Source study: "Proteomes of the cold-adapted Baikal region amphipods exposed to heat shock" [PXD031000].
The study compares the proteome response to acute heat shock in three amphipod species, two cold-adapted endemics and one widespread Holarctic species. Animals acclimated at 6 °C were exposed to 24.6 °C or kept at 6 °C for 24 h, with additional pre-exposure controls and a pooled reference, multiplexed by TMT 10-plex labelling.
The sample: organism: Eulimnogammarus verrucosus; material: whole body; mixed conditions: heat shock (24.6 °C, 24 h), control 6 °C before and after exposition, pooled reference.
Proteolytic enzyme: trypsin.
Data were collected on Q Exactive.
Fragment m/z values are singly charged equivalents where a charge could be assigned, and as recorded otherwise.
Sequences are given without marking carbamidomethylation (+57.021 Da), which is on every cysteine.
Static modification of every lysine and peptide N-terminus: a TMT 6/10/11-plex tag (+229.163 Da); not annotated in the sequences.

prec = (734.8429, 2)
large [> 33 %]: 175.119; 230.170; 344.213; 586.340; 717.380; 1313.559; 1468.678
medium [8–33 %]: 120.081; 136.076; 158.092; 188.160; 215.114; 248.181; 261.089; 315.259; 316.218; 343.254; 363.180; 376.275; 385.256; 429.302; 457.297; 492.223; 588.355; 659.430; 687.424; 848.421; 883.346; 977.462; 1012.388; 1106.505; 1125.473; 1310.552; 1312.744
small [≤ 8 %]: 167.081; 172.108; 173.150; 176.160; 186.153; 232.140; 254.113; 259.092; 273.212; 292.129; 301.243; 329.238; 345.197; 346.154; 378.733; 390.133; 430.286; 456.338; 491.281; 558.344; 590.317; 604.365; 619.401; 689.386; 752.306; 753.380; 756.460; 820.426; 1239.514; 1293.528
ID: NIEMMEEMGR
Reliability: 99%
Other contenders: nothing close
Modifications: only the fixed ones | Calculated mass: 1467.6723 Da | Error: -0.7 ppm | Intensity explained: 64% | Cleavages seen: 9 of 9 | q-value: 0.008
Assigned peaks: y1-NH3 = 158.092, y1 = 175.119, y2-NH3 = 215.114, cleaved tag = 230.170, y2 = 232.140, EE internal = 259.092, EM internal = 261.089, a1 = 316.218, b1 = 344.213, y3-NH3 = 346.154, y3 = 363.180, MEE internal = 390.133, a2 = 429.302, b2 = 457.297, y4 = 492.223, a3 = 558.344, b3 = 586.340, a4 = 689.386, b4 = 717.380, y6 = 752.306, a5 = 820.426, b5 = 848.421, y7 = 883.346, b6 = 977.462, y8 = 1012.388, b7 = 1106.505, y9 = 1125.473, p = 1468.678